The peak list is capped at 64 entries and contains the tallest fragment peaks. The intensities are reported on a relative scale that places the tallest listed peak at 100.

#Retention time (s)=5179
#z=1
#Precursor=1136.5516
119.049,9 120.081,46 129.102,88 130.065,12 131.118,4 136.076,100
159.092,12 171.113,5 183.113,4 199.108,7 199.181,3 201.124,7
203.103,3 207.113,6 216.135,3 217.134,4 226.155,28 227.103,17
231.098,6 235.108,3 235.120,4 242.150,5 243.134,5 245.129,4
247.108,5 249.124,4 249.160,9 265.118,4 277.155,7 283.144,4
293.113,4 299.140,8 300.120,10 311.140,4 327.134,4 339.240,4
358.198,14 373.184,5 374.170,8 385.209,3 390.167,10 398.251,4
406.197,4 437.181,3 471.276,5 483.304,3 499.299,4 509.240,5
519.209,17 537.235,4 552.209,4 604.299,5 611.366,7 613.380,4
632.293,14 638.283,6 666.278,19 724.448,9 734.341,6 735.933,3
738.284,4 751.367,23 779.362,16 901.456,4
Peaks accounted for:
358.198  y3
245.129  b2
374.170  b3
537.235  b4
666.278  b5
779.362  b6
243.134  y2-H2O
217.134  a2
509.240  a4
638.283  a5
751.367  a6
390.167  internal-PEY
406.197  internal-YEL
519.209  internal-PEYE
632.293  internal-PEYEL
120.081  Imm-F
136.076  Imm-Y
Best match: FPEYELPEL, confident, 98%
Elemental formula: C55H77N9O17; Precursor error: +0.5 ppm; Bonds covered: 5 of 8; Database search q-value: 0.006; Protein match: snRNA-activating protein complex subunit 3 (SNAPC3, Q92966); Location: 29-37; Organism: Homo sapiens; Observed mass: 1135.544 Da; Residues the ladder does not order: F1-P2, P7-L9

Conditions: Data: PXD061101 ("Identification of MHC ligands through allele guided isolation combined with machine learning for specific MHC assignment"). The sample was obtained from Homo sapiens. W6/32 immunoprecipitation of MHC class I from CHAPS lysates, TFA elution, split onto C18 Sep-Pak with 5/20/35/50% ACN or sequential elution, C18 desalting; nanoLC (EASY-nLC 1200, C18-AQ, 44 min) on Orbitrap Exploris 480 / Q Exactive, DDA. Recorded for this sample: strain: LP-1; material: cell line MHC class I immunopeptides; extract: 35% acetonitrile C18 elution. Digestion enzyme: none used. Precursors were fragmented using HCD.